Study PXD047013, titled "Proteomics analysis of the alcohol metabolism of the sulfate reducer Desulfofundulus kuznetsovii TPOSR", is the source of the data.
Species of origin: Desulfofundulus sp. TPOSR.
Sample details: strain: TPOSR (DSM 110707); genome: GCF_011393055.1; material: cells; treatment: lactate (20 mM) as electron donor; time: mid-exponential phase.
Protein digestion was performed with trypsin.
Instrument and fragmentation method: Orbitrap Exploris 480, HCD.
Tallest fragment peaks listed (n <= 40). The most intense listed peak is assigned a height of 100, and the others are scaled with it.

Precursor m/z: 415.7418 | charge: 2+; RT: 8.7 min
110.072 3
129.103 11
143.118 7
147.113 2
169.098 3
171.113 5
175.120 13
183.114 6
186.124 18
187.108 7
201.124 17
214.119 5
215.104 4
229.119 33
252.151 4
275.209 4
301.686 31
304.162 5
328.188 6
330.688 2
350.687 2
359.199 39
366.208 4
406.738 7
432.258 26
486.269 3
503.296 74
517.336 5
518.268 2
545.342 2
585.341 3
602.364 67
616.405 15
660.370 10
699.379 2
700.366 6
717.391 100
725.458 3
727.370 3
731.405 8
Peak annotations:
- y1+, 175.12
- y2+, 304.16
- y3+, 432.26
- y4+, 503.30
- y4++, 252.15
- y5+, 602.36
- y5++, 301.69
- y6+, 717.39
- y6++, 359.20
- b2+, 229.12
- b3+, 328.19
- y4-NH3+, 486.27
- y5-NH3+, 585.34
- y6-H2O+, 699.38
- y6-NH3+, 700.37
- y6-NH3++, 350.69
- a2+, 201.12
- parent-H2O++, 406.74
- internal VA-CO, 143.12
- internal VA, 171.11
- internal DV-CO, 187.11
- internal DV, 215.10
Ranked matches:
* IDVAKER (confidence 99%)
Calculated mass: 829.4658 Da; Precursor error: +3.9 ppm; Bonds covered: 6 of 6; Observed mass: 829.469 Da